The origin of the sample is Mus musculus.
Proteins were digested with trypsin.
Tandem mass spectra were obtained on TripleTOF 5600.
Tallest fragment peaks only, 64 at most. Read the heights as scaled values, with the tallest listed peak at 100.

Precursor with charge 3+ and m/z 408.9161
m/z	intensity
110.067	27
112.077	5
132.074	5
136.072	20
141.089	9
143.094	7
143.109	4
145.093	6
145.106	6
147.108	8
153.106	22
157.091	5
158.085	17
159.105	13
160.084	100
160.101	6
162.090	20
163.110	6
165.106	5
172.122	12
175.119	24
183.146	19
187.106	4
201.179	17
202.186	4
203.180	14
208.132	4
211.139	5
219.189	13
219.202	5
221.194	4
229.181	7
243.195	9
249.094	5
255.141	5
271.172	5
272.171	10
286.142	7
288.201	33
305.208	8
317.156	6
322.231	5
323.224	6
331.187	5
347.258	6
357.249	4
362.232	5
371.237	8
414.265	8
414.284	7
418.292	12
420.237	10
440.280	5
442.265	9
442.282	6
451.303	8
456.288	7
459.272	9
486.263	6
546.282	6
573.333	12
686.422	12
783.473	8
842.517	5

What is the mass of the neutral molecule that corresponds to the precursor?
Mass (neutral) 1223.726 Da, computed as (m/z − 1.00728) × 3.

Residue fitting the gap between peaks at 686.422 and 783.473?
Between the peaks lies a gap of 97.051, matching proline (P), for which the residue mass is 97.053.

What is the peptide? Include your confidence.
(itraq8)-HPLLGDLR
Estimated probability: 90%
Runners-up: (itraq8)-HPLIGDIR 10%
Leucine and isoleucine cannot be told apart here.

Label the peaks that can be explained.
175.12  y1
271.17  y2-NH3
288.20  y2
414.28  a1
442.27  b1
573.33  y5
686.42  y6
783.47  y7

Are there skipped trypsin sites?
No missed sites.